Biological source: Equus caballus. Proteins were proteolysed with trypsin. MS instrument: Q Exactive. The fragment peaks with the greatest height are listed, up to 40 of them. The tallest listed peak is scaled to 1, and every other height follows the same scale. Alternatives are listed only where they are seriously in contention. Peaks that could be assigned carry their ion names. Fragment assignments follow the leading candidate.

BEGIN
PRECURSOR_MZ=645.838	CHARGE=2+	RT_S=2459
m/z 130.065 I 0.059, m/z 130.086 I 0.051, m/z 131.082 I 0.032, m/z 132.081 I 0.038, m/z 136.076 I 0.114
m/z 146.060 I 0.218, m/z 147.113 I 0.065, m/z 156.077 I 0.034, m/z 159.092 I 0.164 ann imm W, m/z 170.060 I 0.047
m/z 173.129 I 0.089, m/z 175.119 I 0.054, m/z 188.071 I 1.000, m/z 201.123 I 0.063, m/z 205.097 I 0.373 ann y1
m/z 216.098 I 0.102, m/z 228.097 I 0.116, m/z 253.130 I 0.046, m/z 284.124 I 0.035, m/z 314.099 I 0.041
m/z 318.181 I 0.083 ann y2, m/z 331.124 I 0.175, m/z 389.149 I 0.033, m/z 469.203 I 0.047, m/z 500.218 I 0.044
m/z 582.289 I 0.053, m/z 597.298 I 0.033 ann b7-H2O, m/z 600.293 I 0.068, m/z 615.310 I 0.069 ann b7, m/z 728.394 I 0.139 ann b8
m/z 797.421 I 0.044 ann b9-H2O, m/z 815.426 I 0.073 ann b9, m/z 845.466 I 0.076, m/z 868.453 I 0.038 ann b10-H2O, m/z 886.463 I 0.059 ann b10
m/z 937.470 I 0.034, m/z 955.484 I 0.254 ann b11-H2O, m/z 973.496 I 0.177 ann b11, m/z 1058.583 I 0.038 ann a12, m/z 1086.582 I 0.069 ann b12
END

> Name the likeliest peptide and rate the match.
KPGSSGTLSASIW
Probability correct: 99%

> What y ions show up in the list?
y1 and y2.

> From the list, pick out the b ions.
b7, b8, b9, b10, b11 and b12.

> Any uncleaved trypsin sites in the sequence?
There are none.

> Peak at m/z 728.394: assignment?
m/z 728.394 is assigned as b8, that is, the first 8 residues (KPGSSGTL), charge 1+.